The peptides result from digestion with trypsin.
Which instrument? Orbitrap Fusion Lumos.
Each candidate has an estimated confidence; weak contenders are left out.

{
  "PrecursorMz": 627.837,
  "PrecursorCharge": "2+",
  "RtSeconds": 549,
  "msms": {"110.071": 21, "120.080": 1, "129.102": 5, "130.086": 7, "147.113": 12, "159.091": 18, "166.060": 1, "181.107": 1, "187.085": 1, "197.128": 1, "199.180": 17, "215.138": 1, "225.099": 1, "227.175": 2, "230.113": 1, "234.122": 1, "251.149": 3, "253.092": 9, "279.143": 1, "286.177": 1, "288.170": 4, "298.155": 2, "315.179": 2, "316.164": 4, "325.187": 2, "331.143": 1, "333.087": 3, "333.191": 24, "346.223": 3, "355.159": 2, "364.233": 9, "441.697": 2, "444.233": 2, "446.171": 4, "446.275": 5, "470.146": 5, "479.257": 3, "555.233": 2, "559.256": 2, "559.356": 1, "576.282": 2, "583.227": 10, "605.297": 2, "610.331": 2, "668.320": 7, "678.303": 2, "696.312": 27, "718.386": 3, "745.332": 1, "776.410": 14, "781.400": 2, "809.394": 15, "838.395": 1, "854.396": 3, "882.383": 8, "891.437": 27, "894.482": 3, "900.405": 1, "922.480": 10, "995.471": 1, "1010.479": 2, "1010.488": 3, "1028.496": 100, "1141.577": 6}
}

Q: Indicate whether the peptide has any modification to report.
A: Yes. To report: carbamidomethylation on C6.

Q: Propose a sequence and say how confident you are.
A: LIHDGC(+57.02)LLWK
Confidence in the match: high, 99%
Other possibilities: n/a

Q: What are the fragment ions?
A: y1 at 147.113; y2 at 333.191; y3 at 446.275; y4 at 559.356; y6 at 776.410; y7 at 891.437; y8 at 1028.496; y9 at 1141.577; b2 at 227.175; b3 at 364.233; b4 at 479.257; b6 at 696.312; b7 at 809.394; b8 at 922.480; y1-H2O at 129.102; y1-NH3 at 130.086; y2-H2O at 315.179; y2-NH3 at 316.164; y8-H2O at 1010.488; b3-H2O at 346.223; b6-H2O at 678.303; a2 at 199.180; a6 at 668.320; a7 at 781.400; a8 at 894.482; HD-CO internal at 225.099; IH internal at 251.149; HD internal at 253.092; GC(+57.02)L internal at 331.143; DGC(+57.02) internal at 333.087; DGC(+57.02)L internal at 446.171; HDGC(+57.02) internal at 470.146; immonium H at 110.071; immonium W at 159.091

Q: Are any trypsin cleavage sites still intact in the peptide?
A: Zero.

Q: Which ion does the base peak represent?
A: The peak at m/z 1028.496 comes from y8, that is, the last 8 residues (HDGCLLWK), charge 1+.